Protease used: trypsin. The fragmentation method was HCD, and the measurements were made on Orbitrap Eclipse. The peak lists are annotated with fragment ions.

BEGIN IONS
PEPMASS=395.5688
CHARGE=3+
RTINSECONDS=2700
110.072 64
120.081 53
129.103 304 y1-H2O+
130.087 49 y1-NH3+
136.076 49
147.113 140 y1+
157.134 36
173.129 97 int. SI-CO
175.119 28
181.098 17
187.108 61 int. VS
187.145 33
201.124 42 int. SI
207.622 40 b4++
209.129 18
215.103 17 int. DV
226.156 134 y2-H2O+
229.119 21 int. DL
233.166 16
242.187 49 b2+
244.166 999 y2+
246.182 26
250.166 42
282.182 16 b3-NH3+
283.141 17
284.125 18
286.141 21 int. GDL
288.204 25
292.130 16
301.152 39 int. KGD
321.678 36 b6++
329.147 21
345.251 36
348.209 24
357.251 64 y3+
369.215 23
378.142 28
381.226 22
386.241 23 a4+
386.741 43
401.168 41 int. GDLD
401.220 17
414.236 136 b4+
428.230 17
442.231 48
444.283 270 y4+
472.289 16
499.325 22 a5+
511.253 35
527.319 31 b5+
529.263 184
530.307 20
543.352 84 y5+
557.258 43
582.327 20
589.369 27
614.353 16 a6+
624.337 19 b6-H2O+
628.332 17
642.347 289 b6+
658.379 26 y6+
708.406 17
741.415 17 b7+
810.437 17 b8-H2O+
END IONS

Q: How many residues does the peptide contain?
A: Its length is 11 residues.

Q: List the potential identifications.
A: IKGDLDVSIPK
Probability: 99%

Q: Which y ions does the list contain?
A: y1, y2, y3, y4, y5 and y6.

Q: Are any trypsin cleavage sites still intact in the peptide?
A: Yes, 1: after K2.